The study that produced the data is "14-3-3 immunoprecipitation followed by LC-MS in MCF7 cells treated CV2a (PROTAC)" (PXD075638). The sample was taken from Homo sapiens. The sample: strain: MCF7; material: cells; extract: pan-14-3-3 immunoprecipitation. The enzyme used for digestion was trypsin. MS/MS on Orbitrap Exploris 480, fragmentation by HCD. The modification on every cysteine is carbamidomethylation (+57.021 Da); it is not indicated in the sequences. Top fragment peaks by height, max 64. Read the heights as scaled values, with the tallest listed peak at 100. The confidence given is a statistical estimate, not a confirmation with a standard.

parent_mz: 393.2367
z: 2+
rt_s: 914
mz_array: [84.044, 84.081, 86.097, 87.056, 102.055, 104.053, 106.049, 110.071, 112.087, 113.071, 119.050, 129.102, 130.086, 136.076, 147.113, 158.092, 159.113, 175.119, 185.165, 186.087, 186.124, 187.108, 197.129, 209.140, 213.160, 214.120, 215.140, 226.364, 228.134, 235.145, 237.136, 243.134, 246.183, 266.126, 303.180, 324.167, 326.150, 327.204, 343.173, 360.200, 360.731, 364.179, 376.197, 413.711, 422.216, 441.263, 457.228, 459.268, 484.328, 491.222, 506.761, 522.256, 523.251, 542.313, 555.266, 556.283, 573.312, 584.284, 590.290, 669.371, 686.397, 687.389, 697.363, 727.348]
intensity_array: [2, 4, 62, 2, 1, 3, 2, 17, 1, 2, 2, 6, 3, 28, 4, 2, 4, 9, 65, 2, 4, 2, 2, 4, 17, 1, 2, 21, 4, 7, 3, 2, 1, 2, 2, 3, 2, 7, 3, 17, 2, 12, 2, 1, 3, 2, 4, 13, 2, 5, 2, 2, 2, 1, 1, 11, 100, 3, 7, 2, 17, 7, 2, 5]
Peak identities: 175.119 y1 | 303.180 y2 | 360.200 y3 | 459.268 y4 | 573.312 y5 | 686.397 y6 | 213.160 b2 | 327.204 b3 | 158.092 y1-NH3 | 343.173 y3-NH3 | 556.283 y5-NH3 | 669.371 y6-NH3 | 185.165 a2 | 186.087 int. GQ | 186.124 int. NV-CO | 214.120 int. NV | 228.134 int. IN | 84.044 Q-NH3 immonium | 86.097 L/I immonium | 87.056 N immonium | 112.087 R-NH3 immonium
Best hit: VINVGQR
Certainty: very high
Modified residues: none; Elemental formula: C33H60N12O10; Calculated mass: 784.4555 Da; Precursor error: +4.2 ppm; Explained intensity: 64%; Bonds covered: 6 of 6; Source protein: 6-phosphofructo-2-kinase/fructose-2,6-bisphosphatase 2 (PFKFB2, O60825); Position in protein: 218-224; Taxon: Homo sapiens; Neutral mass: 784.459 Da; Residues the ladder does not order: none
Probably co-isolated: YVSVHVDNSR, charge 3, m/z 392.53; its peaks: 376.197 y3 | 491.222 y4 | 590.290 y5 | 727.348 y6